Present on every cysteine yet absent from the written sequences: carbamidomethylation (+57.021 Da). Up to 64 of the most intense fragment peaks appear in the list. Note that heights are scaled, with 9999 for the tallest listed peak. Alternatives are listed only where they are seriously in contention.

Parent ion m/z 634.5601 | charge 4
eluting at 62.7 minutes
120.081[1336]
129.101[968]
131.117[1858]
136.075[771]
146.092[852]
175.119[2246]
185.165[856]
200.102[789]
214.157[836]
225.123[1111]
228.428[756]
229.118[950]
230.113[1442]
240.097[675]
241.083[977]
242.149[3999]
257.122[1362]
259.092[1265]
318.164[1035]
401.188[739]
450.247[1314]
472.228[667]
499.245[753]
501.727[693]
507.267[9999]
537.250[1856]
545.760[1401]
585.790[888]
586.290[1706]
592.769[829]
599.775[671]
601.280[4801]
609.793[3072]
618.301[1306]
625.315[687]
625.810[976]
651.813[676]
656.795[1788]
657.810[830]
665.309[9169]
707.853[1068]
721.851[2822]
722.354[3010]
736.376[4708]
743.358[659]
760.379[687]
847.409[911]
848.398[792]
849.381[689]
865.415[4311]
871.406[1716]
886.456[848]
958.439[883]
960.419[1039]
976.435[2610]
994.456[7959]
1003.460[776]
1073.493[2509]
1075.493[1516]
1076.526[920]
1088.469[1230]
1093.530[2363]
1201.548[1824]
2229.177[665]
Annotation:
175.119 → y1 +R
450.247 → y3 +FQ
507.267 → y4 +G
318.164 → y5²⁺ +Q
736.376 → y6 +T
865.415 → y7 +E
994.456 → y8 +E
1093.530 → y9 +V
722.354 → y18³⁺
242.149 → b2 +LQ
743.358 → b6
871.406 → b7 +Q
501.727 → b8²⁺ +M
1073.493 → b9 +A
537.250 → b9²⁺
1201.548 → b10 +Q
601.280 → b10²⁺
665.309 → b11²⁺ +Q
721.851 → b12²⁺ +L
618.301 → y5-NH3
847.409 → y7-H2O
848.398 → y7-NH3
976.435 → y8-H2O
225.123 → b2-NH3
592.769 → b10-NH3²⁺
656.795 → b11-NH3²⁺
214.157 → a2
200.102 → internal AQ
229.118 → internal VE
230.113 → internal TQ
241.083 → internal EE-H2O
257.122 → internal QQ
259.092 → internal EE
120.081 → F immonium
Possible identities:
#1 LQEDKEQMAQQLVEETQGFQR: confident
Chemical formula: C106H171N31O39S; Calculated monoisotopic mass: 2534.2071 Da; Mass error: +1.6 ppm; Explained intensity: 74%; Bonds covered: 16 of 20; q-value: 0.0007; From protein: Plectin (Plec, A0A0G2K5T2); Residues: 2548-2568; Taxon: Rattus norvegicus; Order not shown by the fragments: L1-Q2, D4-E6, F19-Q20

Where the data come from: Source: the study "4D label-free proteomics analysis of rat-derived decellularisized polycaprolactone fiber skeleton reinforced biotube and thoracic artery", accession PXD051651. Taxon: Rattus norvegicus. Experimental condition: material: decellularized polycaprolactone fiber reinforced biotube. The protease used was trypsin. Precursors were fragmented using HCD; instrument: Orbitrap Fusion.